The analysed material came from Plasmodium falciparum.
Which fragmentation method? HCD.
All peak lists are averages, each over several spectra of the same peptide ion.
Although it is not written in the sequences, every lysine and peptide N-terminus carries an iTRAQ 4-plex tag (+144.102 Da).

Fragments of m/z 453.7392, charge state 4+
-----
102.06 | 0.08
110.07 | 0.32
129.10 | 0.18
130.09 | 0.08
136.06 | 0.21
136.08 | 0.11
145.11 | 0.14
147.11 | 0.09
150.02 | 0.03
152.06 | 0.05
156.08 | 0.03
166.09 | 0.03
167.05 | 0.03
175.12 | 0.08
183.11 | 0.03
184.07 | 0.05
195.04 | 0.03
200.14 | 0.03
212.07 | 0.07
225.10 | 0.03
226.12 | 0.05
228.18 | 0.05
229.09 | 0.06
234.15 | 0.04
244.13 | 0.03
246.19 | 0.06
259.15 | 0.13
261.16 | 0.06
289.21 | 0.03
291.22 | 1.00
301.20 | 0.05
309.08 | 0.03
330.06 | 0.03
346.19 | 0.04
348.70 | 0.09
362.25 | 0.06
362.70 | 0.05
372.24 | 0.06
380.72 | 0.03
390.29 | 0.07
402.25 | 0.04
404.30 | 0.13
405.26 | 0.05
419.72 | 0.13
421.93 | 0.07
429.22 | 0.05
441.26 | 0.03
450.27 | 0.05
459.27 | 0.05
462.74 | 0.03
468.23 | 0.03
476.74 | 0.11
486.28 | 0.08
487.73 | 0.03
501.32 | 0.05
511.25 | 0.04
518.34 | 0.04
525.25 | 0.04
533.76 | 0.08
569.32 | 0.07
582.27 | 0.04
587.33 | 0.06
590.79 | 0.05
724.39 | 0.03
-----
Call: NINTHNNNNNNIK (confidence 99%)
Molecular formula: C68[13C]6H122N26[15N]2O25; Theoretical neutral mass: 1810.9278 Da; Explained intensity: 53%; Backbone bonds with an ion: 12 of 12
Fragment annotation: 110.07 (immonium H), 145.11 (tag ion), 229.09 (internal-NN), 259.15 (b1), 291.22 (y1), 362.70 (b5++), 372.24 (b2), 404.30 (y2), 419.72 (b6++), 468.23 (b7-NH3++), 476.74 (b7++), 486.28 (b3), 501.32 (y3-NH3), 518.34 (y3), 525.25 (b8-NH3++), 533.76 (b8++), 569.32 (b4-H2O), 582.27 (b9-NH3++), 587.33 (b4), 590.79 (b9++), 724.39 (b5)